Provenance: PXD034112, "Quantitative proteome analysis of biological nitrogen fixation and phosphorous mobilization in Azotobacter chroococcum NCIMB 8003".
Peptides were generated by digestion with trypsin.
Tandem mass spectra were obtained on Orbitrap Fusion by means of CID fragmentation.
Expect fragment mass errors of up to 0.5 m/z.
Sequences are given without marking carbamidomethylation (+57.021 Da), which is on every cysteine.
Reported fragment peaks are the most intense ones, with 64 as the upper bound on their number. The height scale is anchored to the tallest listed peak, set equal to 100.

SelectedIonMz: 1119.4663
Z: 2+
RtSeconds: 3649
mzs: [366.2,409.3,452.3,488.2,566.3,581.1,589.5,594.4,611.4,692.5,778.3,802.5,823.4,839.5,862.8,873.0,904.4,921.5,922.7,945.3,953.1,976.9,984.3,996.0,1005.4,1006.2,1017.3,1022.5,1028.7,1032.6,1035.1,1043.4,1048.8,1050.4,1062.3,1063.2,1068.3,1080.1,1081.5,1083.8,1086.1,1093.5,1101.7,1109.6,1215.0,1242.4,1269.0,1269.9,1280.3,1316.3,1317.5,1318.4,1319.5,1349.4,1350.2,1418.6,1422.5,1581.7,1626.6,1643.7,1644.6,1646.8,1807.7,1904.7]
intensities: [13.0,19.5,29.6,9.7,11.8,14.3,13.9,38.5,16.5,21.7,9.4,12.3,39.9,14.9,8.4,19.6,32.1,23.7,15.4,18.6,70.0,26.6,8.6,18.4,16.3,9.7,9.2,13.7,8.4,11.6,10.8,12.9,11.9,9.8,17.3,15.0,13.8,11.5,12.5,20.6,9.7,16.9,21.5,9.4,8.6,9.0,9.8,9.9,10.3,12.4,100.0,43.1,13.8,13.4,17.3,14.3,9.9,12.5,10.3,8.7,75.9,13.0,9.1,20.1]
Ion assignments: y11 at 1317.5, y12 +T at 1418.6, y14 +PE at 1644.6, y15 +Y at 1807.7, y15^2 at 904.4, y16 +P at 1904.7, y16^2 at 953.1, b5 at 594.4, b8 +PET at 921.5, b14 at 1643.7, b7-H2O at 802.5, a5 at 566.3, y8-NH3 or y17^2 at 1017.3, y11+i at 1318.4
Putative peptide: GFEPYPETPGEEYM[+15.9949]SDSMR (confidence 45%); GFEPYPETPGEEYMSDSM[+15.9949]R (confidence 45%)